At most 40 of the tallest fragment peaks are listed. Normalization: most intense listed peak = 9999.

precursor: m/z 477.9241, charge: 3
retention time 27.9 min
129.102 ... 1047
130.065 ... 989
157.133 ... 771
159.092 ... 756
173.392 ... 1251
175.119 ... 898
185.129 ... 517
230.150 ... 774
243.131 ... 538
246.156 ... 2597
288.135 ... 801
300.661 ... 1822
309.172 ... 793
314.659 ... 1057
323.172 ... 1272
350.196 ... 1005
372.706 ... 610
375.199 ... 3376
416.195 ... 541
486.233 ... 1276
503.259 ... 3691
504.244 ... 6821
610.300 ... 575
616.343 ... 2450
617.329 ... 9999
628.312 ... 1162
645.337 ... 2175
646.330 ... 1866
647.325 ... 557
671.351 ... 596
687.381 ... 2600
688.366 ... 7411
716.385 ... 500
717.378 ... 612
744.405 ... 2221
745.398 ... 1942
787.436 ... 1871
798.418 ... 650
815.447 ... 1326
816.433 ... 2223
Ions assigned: 157.13 -> internal AL-CO | 159.09 -> immonium W | 175.12 -> y1 | 185.13 -> internal AL | 230.15 -> b2 | 246.16 -> y2 | 288.14 -> internal TW | 309.17 -> y5++ | 314.66 -> b5-NH3++ | 323.17 -> b5++ | 372.71 -> b6++ | 375.20 -> y3 | 416.20 -> internal TWQ | 486.23 -> y4-H2O | 504.24 -> y4 | 617.33 -> y5 | 628.31 -> b5-NH3 | 645.34 -> b5 | 688.37 -> y6 | 716.39 -> precursor++ | 744.41 -> b6 | 787.44 -> y7 | 798.42 -> b7-NH3 | 815.45 -> b7
Putative peptide: TKTWQVALQ(+0.98)EAR
Certainty: 90%
Also possible: nothing close
Modified residues: deamidation on Q9; Theoretical neutral mass: 1430.7518 Da; Error: -0.9 ppm; Intensity explained: 68%; Cleavages seen: 8 of 11; From protein: Aspartyl/asparaginyl beta-hydroxylase (FEAC_21390, A0A0D8FS92)

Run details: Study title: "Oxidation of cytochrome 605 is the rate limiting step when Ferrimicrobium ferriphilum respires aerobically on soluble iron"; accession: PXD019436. Organism of origin: Ferrimicrobium acidiphilum DSM 19497. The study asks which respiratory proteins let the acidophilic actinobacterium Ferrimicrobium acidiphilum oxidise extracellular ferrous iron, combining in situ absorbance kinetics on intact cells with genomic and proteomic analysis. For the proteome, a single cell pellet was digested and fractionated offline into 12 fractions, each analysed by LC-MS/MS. Digest: trypsin. Acquisition: HCD on Orbitrap Fusion.